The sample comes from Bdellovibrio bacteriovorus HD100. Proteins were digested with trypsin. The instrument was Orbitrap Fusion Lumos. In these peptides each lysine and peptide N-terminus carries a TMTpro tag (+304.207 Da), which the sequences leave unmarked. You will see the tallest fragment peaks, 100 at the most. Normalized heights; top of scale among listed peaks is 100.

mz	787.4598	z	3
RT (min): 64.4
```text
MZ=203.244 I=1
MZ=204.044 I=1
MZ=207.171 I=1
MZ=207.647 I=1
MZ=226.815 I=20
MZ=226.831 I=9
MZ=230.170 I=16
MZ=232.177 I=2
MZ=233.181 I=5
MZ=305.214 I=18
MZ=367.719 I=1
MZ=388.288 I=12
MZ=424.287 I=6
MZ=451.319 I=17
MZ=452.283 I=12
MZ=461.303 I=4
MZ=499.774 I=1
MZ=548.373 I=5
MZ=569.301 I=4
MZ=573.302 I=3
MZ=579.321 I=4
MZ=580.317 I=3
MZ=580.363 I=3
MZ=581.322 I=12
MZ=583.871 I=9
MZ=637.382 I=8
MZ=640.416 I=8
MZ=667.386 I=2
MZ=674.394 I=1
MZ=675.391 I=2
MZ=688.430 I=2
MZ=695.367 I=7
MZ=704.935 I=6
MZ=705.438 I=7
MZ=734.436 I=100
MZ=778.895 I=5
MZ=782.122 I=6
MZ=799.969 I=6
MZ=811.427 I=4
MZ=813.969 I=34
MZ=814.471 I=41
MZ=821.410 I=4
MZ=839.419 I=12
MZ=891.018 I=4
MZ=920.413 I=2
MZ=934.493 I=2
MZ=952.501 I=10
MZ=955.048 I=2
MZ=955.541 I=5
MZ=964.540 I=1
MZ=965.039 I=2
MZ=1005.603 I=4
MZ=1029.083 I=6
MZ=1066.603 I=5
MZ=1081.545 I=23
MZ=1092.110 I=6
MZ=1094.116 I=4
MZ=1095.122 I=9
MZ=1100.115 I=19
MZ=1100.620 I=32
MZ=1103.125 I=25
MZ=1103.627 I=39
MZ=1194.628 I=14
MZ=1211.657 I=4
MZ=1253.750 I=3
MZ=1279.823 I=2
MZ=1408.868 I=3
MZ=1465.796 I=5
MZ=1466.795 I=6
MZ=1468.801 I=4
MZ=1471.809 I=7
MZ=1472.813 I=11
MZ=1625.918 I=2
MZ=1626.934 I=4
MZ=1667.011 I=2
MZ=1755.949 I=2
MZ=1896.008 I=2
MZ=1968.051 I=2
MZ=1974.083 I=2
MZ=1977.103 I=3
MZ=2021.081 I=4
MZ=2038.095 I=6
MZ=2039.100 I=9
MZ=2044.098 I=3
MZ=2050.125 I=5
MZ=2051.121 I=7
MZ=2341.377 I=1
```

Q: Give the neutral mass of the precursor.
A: Mass (neutral) 2359.358 Da, computed as (m/z − 1.00728) × 3.

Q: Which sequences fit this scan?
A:
#1 FENGSIEIKPGEK | almost certain, 99%

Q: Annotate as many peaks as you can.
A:
734.436: y4
814.471: b9++ isotope
813.969: b9++
1081.545: b7
305.214: tag ion
451.319: y1
1194.628: b8
839.419: b5
581.322: b2
452.283: b1
952.501: b6
583.871: y5++
640.416: y6++
637.382: y3
705.438: y7++ isotope
695.367: b3
424.287: a1
704.935: y7++
821.410: b5-H2O
1626.934: b9
811.427: a5
580.363: y2
1408.868: y7
1279.823: y6
934.493: b6-H2O
955.048: y12++
367.719: y4++